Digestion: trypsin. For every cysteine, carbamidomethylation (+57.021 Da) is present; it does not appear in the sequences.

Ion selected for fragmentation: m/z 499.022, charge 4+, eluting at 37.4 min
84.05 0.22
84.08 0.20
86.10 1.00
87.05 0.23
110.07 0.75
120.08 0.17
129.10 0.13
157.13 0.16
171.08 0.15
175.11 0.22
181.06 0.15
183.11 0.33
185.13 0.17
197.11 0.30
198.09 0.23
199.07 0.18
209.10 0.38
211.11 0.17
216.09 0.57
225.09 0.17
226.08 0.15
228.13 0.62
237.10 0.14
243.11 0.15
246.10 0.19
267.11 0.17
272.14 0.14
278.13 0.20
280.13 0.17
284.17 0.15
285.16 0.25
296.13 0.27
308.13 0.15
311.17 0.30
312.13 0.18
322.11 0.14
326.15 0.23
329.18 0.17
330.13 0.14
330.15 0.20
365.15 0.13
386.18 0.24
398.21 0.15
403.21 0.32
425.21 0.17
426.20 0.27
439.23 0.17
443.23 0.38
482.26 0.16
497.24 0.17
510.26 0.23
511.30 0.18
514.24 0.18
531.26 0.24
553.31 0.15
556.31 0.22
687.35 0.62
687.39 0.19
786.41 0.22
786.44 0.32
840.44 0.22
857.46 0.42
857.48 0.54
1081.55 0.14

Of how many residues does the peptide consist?
It contains 19 residues.

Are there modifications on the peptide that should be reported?
Modifications to report: none.

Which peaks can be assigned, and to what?
403.21: y3 +NNR, 531.26: y4 +Q, 687.35: y6 +GV, 786.41: y7 +V, 857.46: y8 +A, 1081.55: y10 +SH, 228.13: b2 +IN, 329.18: b3 +T, 443.23: b4 +N, 556.31: b5 +I, 272.14: y2-NH3, 386.18: y3-NH3, 514.24: y4-NH3, 840.44: y8-NH3, 211.11: b2-NH3, 311.17: b3-H2O, 425.21: b4-H2O, 426.20: b4-NH3, 157.13: internal-IA-CO, 185.13: internal-IA, 198.09: internal-NT-H2O, 209.10: internal-HA, 216.09: internal-NT, 225.09: internal-SH, 243.11: internal-QN, 278.13: internal-SHA-H2O, 285.16: internal-GVQ, 296.13: internal-SHA, 308.13: internal-TSH-H2O, 326.15: internal-TSH, 439.23: internal-LTSH, 84.05: immonium Q-NH3, 86.10: immonium L/I, 87.05: immonium N, 110.07: immonium H

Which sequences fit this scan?
INTNIAALTSHAVGVQNNR
Posterior probability: 0.99

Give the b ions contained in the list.
b2, b3, b4 and b5.

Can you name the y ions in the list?
y3, y4, y6, y7, y8 and y10.

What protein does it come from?
Flagellin B (flaB, Q07911, Helicobacter pylori), residues 5 to 23.

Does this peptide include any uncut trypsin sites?
None.